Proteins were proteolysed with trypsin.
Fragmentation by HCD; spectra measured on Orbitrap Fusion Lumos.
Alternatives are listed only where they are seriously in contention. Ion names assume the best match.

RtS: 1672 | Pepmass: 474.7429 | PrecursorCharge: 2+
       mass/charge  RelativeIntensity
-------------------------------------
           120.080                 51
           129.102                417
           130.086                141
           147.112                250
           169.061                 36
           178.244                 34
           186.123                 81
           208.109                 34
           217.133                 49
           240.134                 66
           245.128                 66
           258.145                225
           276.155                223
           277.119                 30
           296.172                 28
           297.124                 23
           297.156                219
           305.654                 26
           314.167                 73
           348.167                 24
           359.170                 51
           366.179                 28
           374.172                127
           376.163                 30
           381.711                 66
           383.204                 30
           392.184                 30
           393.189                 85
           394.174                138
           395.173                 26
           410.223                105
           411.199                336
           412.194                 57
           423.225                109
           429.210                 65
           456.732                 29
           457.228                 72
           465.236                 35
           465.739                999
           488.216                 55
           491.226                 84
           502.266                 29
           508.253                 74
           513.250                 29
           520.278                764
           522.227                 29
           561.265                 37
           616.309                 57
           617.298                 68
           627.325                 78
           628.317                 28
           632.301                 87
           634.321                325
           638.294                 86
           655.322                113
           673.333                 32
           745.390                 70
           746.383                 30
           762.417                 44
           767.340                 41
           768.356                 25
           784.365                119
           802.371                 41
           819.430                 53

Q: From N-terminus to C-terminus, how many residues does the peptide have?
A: Its length is 8 residues.

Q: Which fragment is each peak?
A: 147.112 is y1; 276.155 is y2; 423.225 is y3; 520.278 is y4; 634.321 is y5; 762.417 is y6; 381.711 is y6^2; 819.430 is y7; 410.223 is y7^2; 429.210 is b4; 673.333 is b6; 802.371 is b7; 129.102 is y1-18; 130.086 is y1-17; 258.145 is y2-18; 502.266 is y4-18; 616.309 is y5-18; 617.298 is y5-17; 745.390 is y6-17; 169.061 is b2-18; 297.156 is b3-18; 411.199 is b4-18; 508.253 is b5-18; 655.322 is b6-18; 784.365 is b7-18; 465.739 is precursor-18^2; 186.123 is int. GK; 217.133 is int. PF-28; 245.128 is int. PF; 277.119 is int. FE; 359.170 is int. NPF; 374.172 is int. PFE; 488.216 is int. NPFE; 120.080 is Imm-F

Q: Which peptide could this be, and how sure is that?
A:
- EGKNPFEK: 0.99

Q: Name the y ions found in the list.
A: y1, y2, y3, y4, y5, y6 and y7.